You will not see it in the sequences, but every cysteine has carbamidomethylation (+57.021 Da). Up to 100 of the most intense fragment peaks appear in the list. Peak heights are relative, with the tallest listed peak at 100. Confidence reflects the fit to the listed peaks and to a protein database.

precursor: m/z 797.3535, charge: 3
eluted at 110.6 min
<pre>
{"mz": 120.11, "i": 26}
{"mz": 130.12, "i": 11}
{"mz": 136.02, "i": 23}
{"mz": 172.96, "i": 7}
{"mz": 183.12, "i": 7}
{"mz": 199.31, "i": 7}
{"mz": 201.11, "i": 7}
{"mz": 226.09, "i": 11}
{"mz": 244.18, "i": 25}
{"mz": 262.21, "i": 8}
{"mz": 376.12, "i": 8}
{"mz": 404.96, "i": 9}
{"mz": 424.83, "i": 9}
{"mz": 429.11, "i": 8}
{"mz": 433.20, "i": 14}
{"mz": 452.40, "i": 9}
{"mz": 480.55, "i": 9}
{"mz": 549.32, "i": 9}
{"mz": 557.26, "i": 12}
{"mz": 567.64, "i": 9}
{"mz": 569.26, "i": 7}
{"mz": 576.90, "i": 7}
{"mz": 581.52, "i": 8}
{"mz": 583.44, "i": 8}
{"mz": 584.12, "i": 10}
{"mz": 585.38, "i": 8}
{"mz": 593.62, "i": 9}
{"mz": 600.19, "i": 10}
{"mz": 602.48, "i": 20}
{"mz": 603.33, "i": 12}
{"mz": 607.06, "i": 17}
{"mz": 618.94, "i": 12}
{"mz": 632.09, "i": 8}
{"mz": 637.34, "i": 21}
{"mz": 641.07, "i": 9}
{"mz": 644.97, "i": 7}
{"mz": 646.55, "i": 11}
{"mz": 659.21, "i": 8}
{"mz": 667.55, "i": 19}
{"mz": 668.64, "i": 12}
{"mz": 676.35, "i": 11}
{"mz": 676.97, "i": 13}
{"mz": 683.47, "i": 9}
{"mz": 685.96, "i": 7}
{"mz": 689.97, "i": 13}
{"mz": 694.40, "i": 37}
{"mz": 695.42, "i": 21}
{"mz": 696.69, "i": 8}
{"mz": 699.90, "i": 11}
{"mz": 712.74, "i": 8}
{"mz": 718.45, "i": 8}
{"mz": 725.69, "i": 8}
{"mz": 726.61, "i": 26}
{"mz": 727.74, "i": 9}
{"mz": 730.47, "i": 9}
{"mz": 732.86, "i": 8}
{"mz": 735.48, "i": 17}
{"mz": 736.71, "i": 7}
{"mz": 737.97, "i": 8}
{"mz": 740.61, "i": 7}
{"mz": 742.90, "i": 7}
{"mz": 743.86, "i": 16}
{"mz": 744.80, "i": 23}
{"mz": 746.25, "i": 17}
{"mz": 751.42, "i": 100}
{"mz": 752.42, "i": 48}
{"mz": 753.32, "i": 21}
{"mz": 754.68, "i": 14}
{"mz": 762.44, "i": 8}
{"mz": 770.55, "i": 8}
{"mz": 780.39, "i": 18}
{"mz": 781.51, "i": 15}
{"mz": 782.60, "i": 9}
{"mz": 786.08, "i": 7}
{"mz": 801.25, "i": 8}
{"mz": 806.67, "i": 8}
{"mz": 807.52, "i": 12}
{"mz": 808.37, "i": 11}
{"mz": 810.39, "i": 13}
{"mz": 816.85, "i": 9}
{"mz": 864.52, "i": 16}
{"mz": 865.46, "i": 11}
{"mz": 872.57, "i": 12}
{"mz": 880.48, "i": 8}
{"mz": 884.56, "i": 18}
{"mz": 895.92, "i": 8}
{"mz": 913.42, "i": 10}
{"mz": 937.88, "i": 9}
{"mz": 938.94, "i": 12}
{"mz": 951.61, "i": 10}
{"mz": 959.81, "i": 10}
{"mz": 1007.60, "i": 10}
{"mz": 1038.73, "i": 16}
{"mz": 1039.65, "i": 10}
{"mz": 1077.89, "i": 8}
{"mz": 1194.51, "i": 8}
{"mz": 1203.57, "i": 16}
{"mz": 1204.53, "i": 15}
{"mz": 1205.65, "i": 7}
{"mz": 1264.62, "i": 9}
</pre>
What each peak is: {"y9": 751.42, "y9 isotope": 752.42, "y8": 694.40, "imm(F)": 120.11, "y2-H2O": 244.18, "imm(Y)": 136.02, "y7": 637.34, "y8 isotope": 695.42, "y10": 864.52, "y5": 433.20, "b15++": 676.97, "y10 isotope": 865.46, "y8-H2O": 676.35, "y11": 951.61, "y4 or y9++": 376.12, "y2": 262.21, "b13": 1194.51}
Plausible peptides:
- FGYSYGGGSGGGFSASSLGGGFGGGSR 90%
Theoretical neutral mass: 2389.0360 Da | Backbone bonds with an ion: 9 of 26 | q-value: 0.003 | Taxon: Homo sapiens | Termini: one end was not made by the enzyme | Order not shown by the fragments: F1-F13, S14-A15, G21-F22, S26-R27

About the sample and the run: Source organism: Homo sapiens. The sample: material: neuron-derived exosomes from blood plasma; extract: L1CAM immunocapture, S-trap tryptic digest. The digest was prepared with trypsin. How were the spectra acquired? On Orbitrap Fusion, using HCD. Fragments were measured at unit resolution, so match them within 0.5 m/z.